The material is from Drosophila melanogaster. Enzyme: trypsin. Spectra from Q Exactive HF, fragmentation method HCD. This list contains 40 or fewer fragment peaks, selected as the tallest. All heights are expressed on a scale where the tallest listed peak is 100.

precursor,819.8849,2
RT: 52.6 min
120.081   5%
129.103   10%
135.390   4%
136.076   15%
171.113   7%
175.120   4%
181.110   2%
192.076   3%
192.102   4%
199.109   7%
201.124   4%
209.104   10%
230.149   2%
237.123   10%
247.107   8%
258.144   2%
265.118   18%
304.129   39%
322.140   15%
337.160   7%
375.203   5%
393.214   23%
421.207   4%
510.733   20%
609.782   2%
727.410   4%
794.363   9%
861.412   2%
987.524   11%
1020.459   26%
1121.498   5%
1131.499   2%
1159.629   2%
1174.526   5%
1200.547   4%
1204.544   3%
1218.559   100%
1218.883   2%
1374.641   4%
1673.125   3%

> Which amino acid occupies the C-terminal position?
Arginine, i.e. R.

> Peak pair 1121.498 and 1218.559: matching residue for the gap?
Here the gap is 97.061, a match for proline (P) with its residue mass of 97.053.

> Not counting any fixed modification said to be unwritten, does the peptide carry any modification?
Yes, it bears carbamidomethylation on C10.

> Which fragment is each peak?
175.120 [y1]; 794.363 [y6]; 1020.459 [y8]; 510.733 [y8²⁺]; 1121.498 [y9]; 1218.559 [y10]; 609.782 [y10²⁺]; 1374.641 [y12]; 265.118 [b2]; 322.140 [b3]; 421.207 [b4]; 1200.547 [y10-H2O]; 247.107 [b2-H2O]; 304.129 [b3-H2O]; 237.123 [a2]; 393.214 [a4]; 171.113 [internal PT-CO]; 199.109 [internal PT]; 258.144 [internal TGV]; 136.076 [immonium Y]

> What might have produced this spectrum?
YTGVPTPEAC(cam)WTTR
Match confidence: secure

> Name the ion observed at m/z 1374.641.
m/z 1374.641 is identified as y12, representing the last 12 residues (GVPTPEACWTTR), charge 1+.

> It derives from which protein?
Titin (sls, Q9I7U4), residues 17302 to 17315.

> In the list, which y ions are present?
y1, y6, y8, y9, y10 and y12.